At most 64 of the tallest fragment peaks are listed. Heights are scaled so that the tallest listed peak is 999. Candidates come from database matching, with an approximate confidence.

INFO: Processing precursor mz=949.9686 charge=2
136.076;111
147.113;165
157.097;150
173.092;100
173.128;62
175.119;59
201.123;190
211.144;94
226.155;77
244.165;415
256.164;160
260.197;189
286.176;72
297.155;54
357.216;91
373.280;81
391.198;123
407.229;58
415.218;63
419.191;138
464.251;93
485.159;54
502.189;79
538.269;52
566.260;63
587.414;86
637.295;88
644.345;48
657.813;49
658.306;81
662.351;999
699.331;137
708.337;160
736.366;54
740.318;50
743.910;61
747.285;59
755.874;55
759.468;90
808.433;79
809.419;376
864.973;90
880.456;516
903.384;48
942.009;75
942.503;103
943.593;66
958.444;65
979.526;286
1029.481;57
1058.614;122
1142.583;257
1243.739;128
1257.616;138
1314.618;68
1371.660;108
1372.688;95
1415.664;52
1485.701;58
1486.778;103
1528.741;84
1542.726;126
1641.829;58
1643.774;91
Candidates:
- GVVTGNNDYVAFPTGYPK (almost certain)
Chemical formula: C87H127N21O27 | Precursor error: +0.9 ppm | Share of listed intensity explained: 60% | Measured neutral mass: 1897.923 Da | Stretches of unproven order: G1-V2, P13-T14
Fragment assignments:
662.351 y6
880.456 y8
244.165 y2
809.419 y7
979.526 y9
1142.583 y10
201.123 int(VT)
147.113 y1
256.164 b3
157.097 b2
1257.616 y11
419.191 int(PTGY)
1542.726 y14
136.076 Y immonium
1371.660 y12
464.251 y4
1643.774 y15
357.216 b4
226.155 y2-H2O
173.128 int(VT-CO)
407.229 y3
1485.701 y13
740.318 b8-NH3
644.345 y6-H2O
903.384 b9-NH3

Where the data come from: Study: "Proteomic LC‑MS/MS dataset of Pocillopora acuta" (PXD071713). The biological material was derived from Pocillopora acuta. The peptides come from proteins digested with trypsin. Fragment spectra were generated by HCD and measured on Q Exactive HF.